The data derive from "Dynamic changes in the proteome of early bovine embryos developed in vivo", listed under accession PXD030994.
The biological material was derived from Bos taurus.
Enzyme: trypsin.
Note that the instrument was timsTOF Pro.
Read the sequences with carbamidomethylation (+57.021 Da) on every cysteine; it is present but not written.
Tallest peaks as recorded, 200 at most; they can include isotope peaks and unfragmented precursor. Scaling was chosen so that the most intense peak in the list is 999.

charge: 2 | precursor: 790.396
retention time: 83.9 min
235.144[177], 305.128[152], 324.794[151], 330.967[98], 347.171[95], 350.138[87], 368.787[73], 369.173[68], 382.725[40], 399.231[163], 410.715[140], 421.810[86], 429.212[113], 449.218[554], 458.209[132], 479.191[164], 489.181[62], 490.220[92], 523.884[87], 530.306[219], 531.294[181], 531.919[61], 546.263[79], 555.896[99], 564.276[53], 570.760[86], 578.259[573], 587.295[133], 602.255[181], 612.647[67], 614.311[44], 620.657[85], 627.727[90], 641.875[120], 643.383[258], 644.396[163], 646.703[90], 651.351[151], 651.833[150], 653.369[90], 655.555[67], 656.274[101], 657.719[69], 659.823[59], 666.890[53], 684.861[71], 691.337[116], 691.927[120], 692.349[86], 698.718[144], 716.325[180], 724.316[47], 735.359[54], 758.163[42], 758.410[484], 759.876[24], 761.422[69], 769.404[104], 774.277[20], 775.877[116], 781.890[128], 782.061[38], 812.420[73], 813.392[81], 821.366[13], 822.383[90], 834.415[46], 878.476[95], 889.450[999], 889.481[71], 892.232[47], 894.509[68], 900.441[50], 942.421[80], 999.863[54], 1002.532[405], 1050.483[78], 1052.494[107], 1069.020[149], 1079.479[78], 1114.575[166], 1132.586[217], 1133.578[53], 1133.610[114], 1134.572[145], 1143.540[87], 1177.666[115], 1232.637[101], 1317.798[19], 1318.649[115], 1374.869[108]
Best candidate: VYWELMDLNQIR
P(correct): 99%
Molecular formula: C72H110N18O20S
Calculated mass: 1578.7864 Da
Bonds covered: 6 of 11
Protein: Integrin alpha FG-GAP repeat containing 1 (ITFG1, Q2TBX9)
Location: 382-393
Taxon: Bos taurus
Residues whose order the peaks leave open: V1-W3, N9-R12
Marked peaks: 530.306 -> y4, 643.383 -> y5 +L, 758.410 -> y6 +D, 889.450 -> y7 +M, 1002.532 -> y8 +L, 449.218 -> b3 +VYW, 578.259 -> b4 +E, 691.337 -> b5 +L, 822.383 -> b6 +M, 1050.483 -> b8 +DL, 399.231 -> y3-NH3, 1114.575 -> y9-NH3, 235.144 -> a2, 781.890 -> p-NH3^2, 429.212 -> WEL internal, 479.191 -> YWE internal